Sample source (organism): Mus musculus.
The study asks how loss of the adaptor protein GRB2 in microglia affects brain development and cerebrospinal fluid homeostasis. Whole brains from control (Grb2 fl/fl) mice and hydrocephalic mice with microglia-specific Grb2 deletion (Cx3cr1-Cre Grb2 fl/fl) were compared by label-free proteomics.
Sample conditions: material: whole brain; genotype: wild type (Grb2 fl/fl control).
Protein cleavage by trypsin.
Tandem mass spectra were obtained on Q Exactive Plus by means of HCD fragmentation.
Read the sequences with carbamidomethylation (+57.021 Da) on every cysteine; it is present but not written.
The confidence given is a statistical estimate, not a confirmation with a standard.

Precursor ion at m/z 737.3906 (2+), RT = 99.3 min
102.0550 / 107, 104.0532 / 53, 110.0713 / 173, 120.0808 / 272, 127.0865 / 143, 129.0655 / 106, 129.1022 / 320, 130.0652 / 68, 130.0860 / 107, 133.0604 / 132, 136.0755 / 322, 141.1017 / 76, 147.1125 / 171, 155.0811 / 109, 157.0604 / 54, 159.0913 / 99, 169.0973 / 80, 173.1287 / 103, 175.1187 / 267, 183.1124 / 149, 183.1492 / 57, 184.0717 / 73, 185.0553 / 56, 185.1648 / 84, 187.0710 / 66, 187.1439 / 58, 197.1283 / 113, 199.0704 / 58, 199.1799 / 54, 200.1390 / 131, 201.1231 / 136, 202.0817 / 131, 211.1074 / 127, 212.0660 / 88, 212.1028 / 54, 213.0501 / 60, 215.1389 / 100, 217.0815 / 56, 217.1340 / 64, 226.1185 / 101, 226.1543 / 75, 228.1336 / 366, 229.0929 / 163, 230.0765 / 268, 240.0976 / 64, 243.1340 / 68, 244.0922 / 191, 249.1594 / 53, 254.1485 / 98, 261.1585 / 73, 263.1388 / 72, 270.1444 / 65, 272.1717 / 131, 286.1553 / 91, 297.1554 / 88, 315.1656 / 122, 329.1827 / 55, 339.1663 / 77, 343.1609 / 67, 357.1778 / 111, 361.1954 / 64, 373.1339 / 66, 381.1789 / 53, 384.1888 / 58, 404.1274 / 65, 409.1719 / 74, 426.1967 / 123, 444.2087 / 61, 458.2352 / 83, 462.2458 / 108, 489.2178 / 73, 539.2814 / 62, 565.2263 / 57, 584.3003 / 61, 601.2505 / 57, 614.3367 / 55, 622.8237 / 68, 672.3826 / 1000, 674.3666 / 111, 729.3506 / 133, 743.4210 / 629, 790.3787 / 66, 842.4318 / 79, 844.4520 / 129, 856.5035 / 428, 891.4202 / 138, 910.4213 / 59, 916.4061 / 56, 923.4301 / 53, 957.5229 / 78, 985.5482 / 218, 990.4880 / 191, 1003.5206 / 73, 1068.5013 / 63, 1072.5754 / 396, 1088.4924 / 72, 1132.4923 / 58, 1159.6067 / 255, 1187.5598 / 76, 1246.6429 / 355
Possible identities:
1. LNSSSELAPITWR (prob. 0.99)
Elemental formula: C65H104N18O21; Intensity explained: 38%; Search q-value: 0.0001; Source protein: Glycine dehydrogenase (decarboxylating), mitochondrial (Gldc, Q91W43); Protein's organism: Mus musculus; Observed mass: 1472.767 Da; Residues the ladder does not order: L1-N2, P9-I10
Identified fragments: 175.1187 y1 +R; 361.1954 y2 +W; 462.2458 y3 +T; 672.3826 y5 +PI; 743.4210 y6 +A; 856.5035 y7 +L; 985.5482 y8 +E; 1072.5754 y9 +S; 1159.6067 y10 +S; 1246.6429 y11 +S; 228.1336 b2 +LN; 315.1656 b3 +S; 211.1074 b2-NH3; 297.1554 b3-H2O; 384.1888 b4-H2O; 601.2505 b6-NH3; 200.1390 a2; 102.0550 Imm-E; 159.0913 Imm-W